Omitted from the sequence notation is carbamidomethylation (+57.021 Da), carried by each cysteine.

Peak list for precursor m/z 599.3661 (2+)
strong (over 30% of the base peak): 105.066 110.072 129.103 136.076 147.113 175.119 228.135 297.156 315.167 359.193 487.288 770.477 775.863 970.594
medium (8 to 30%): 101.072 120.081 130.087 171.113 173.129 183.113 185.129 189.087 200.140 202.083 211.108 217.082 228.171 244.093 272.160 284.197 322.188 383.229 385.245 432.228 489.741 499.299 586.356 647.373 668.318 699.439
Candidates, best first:
1. LNSIALVKPDK, near certain
Bonds covered: 8 of 10; Protein: Programmed cell death protein 5 (LOC116304731, A0A6P8IWM2); Residues: 62-72; Stretches of unproven order: L1-N2, P9-D10
Peak labels: {"y1-18": 129.103, "y7": 770.477, "y3": 359.193, "b2": 228.135, "b3": 315.167, "b3-18": 297.156, "y4": 487.288, "y1": 147.113, "y9": 970.594, "y6": 699.439, "int VK": 228.171, "y5": 586.356, "b2-17": 211.108, "int IA": 185.129, "y1-17": 130.087, "int SIA": 272.160, "a2": 200.140, "int ALV": 284.197, "int SIAL": 385.245, "int NS": 202.083}

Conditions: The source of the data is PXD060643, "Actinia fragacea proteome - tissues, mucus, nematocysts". The sample analysed here came from Actinia fragacea. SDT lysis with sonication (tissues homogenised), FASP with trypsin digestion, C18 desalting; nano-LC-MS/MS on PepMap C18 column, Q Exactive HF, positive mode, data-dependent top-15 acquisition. Experimental condition: extract: SDT buffer protein extract, trypsin digest. The digesting enzyme was trypsin. Instrument: Q Exactive HF, HCD.